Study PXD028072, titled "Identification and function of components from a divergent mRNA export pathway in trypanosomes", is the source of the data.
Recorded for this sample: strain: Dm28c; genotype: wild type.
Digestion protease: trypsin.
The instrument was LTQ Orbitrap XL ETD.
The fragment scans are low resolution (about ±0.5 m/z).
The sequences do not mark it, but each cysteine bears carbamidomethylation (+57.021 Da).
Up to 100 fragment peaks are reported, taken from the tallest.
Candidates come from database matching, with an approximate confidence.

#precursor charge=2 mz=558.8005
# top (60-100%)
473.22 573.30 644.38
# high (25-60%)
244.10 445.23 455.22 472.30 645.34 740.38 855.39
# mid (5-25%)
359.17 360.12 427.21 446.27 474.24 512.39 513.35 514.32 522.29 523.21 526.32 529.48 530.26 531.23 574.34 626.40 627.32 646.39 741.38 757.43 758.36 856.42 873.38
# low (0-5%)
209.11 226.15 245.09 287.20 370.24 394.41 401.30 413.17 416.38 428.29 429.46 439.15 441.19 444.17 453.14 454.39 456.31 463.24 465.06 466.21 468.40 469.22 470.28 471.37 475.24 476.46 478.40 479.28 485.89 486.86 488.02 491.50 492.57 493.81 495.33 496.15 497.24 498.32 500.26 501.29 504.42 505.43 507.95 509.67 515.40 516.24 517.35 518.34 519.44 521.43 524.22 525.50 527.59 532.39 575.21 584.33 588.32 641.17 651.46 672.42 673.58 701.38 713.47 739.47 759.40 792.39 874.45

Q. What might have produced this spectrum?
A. {"[Gln->pyro-Glu]-QFTIATLDPK": "very strong, 99%"}

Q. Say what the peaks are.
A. 226.15: y2-H2O; 244.10: y2; 359.17: y3; 360.12: b3; 445.23: a4; 455.22: b4-H2O or y4-NH3; 472.30: y4; 473.22: b4; 474.24: b4 isotope; 526.32: b5-H2O; 573.30: y5; 574.34: y5 isotope; 626.40: y6-H2O; 627.32: b6-H2O or y6-NH3; 644.38: y6; 740.38: b7-H2O or y7-NH3; 757.43: y7; 758.36: b7; 759.40: b7 isotope; 855.39: b8-H2O; 873.38: b8; 874.45: b8 isotope

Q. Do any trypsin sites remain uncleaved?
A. Missed cleavages: none.